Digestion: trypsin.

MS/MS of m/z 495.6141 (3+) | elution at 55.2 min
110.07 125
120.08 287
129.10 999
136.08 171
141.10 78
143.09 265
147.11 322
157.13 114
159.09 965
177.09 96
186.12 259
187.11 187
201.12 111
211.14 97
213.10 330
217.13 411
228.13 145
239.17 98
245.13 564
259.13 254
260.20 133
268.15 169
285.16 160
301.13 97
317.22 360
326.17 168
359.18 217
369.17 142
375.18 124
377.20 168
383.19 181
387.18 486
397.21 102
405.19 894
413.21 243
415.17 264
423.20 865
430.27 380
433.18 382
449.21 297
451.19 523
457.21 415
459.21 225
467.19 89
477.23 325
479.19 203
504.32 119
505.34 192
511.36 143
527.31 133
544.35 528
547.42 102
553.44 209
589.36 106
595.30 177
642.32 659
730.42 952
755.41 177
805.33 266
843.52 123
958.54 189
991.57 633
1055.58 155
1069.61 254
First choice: GKPFPDIWNLGLK [confident, 99%]
PTMs: none
Chemical formula: C72H109N17O17
Error: +1.2 ppm
Explained intensity: 38%
Bonds covered: 9 of 12
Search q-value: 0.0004
Order not fixed by the main ion series: G1-K2, P3-F4, N9-L10
Identified fragments: 147.11 is y1 | 260.20 is y2 | 317.22 is y3 | 544.35 is y5 | 730.42 is y6 | 843.52 is y7 | 958.54 is y8 | 1055.58 is y9 | 186.12 is b2 | 642.32 is b6 | 755.41 is b7 | 129.10 is y1-H2O | 527.31 is y5-NH3 | 285.16 is internal NLG | 326.17 is internal PDI | 457.21 is internal PFPD | 120.08 is immonium F | 159.09 is immonium W